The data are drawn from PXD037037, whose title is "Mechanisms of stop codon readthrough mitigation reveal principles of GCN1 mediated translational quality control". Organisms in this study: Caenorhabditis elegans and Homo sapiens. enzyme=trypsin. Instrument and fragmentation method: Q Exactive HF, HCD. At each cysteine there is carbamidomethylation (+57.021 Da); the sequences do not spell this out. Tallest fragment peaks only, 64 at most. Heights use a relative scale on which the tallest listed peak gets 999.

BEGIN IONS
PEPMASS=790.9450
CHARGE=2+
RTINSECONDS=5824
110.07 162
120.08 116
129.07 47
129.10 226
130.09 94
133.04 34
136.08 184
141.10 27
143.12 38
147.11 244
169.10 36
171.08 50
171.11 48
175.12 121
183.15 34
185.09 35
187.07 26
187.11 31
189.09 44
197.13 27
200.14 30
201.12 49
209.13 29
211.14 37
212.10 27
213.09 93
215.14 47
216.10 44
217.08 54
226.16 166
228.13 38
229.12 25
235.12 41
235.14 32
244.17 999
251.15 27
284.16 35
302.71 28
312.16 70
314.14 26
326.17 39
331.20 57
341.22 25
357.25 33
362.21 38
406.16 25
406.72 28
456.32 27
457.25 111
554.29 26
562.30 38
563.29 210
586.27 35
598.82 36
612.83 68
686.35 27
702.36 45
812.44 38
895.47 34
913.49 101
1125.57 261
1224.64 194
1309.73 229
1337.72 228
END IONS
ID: HRYEILTPDVIPK (secure)
Chemical formula: C73H117N19O20
Theoretical neutral mass: 1579.8722 Da
Precursor error: +2.0 ppm
Backbone bonds with an ion: 7 of 12
Taxon: Caenorhabditis elegans
Observed mass: 1579.875 Da
Order not fixed by the main ion series: H1-E4, P8-D9
Marked peaks: y1+ 147.11, y2+ 244.17, y3+ 357.25, y4+ 456.32, b4+ 586.27, b6+ 812.44, b6++ 406.72, b7+ 913.49, b7++ 457.25, b9+ 1125.57, b9++ 563.29, b10+ 1224.64, b10++ 612.83, b11+ 1337.72, y1-H2O+ 129.10, y1-NH3+ 130.09, y2-H2O+ 226.16, b9-H2O++ 554.29, a11+ 1309.73, IP-CO internal 183.15, PD-CO internal 185.09, LT-H2O internal 197.13, IP internal 211.14, PD internal 213.09, LT internal 215.14, PDV internal 312.16, TPD internal 314.14, RYEI internal 562.30, imm(H) 110.07, imm(Y) 136.08